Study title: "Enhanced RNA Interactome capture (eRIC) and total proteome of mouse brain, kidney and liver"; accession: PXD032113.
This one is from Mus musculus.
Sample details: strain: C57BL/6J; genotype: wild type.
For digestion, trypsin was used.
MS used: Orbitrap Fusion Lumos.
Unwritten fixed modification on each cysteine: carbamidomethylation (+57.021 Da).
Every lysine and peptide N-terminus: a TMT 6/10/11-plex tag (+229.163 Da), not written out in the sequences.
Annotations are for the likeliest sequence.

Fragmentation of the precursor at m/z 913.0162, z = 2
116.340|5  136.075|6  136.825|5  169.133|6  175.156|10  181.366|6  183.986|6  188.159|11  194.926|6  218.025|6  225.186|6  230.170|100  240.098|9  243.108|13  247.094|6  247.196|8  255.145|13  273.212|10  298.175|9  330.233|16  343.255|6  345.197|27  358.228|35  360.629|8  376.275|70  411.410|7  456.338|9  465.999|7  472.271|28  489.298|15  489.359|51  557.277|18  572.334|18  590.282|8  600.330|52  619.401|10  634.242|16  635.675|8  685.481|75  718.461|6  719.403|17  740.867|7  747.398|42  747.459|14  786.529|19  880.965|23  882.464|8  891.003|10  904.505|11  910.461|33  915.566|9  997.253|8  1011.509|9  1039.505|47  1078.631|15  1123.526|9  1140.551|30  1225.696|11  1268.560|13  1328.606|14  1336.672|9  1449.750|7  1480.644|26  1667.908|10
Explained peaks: 376.275 (y1 +K) | 489.359 (y2 +I) | 685.481 (y4 +PV) | 786.529 (y5 +T) | 915.566 (y6 +E) | 1078.631 (y7 +Y) | 1225.696 (y8 +F) | 358.228 (b1 +Q) | 472.271 (b2 +N) | 600.330 (b3 +Q) | 747.398 (b4 +F) | 910.461 (b5 +Y) | 1039.505 (b6 +E) | 1140.551 (b7 +T) | 1336.672 (b9 +PV) | 1449.750 (b10 +I) | 1123.526 (b7-NH3) | 330.233 (a1) | 572.334 (a3) | 719.403 (a4) | 882.464 (a5) | 1011.509 (a6) | 904.505 (parent-NH3++) | 243.108 (int(NQ)) | 298.175 (int(TPV)) | 136.075 (imm Y) | 230.170 (intact tag)
Proposed peptide: QNQFYETPVIK
Certainty: 99%
Modified residues: only the fixed ones
Elemental formula: C79[13C]8H135N17[15N]2O23
Monoisotopic mass: 1824.0187 Da
Error: -0.5 ppm
Bond coverage: 9 of 10
Neutral mass: 1824.018 Da